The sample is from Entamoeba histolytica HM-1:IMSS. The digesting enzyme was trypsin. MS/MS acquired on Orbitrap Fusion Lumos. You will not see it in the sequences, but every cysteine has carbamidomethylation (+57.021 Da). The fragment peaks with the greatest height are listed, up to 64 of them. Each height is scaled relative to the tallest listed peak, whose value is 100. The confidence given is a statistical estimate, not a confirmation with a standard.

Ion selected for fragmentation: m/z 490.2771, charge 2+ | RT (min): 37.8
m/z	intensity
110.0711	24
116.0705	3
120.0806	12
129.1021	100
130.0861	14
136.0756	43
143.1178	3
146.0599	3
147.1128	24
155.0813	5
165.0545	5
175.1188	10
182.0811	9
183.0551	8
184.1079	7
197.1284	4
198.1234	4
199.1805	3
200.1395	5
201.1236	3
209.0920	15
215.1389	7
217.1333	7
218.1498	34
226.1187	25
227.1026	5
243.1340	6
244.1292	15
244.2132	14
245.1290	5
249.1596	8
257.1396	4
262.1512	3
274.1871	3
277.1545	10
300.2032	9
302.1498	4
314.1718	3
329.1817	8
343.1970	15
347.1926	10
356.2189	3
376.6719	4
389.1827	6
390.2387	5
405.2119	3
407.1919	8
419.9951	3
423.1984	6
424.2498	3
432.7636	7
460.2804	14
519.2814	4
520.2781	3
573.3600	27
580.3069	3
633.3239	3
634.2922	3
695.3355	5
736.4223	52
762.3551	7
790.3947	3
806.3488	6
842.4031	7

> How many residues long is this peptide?
Its length is 8 residues.

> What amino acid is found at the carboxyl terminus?
Residue: lysine (K).

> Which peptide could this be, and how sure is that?
DKYLLEAK, probability 90%

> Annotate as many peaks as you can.
m/z 129.10: y1-H2O+
m/z 130.09: y1-NH3+
m/z 136.08: imm(Y)
m/z 147.11: y1+
m/z 200.14: y2-H2O+
m/z 201.12: y2-NH3+
m/z 215.14: int LE-CO
m/z 218.15: y2+
m/z 226.12: b2-H2O+
m/z 227.10: b2-NH3+
m/z 243.13: int LE
m/z 244.13: b2+
m/z 249.16: int YL-CO
m/z 277.15: int YL
m/z 314.17: int LEA
m/z 329.18: y3-H2O+
m/z 347.19: y3+
m/z 356.22: int LLE
m/z 389.18: b3-H2O+
m/z 390.24: int YLL
m/z 407.19: b3+
m/z 424.25: y7-NH3++
m/z 432.76: y7++
m/z 460.28: y4+
m/z 519.28: int YLLE
m/z 520.28: b4+
m/z 573.36: y5+
m/z 736.42: y6+

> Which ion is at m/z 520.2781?
At m/z 520.2781 the ion is b4+, which denotes the first 4 residues (DKYL), charge 1+.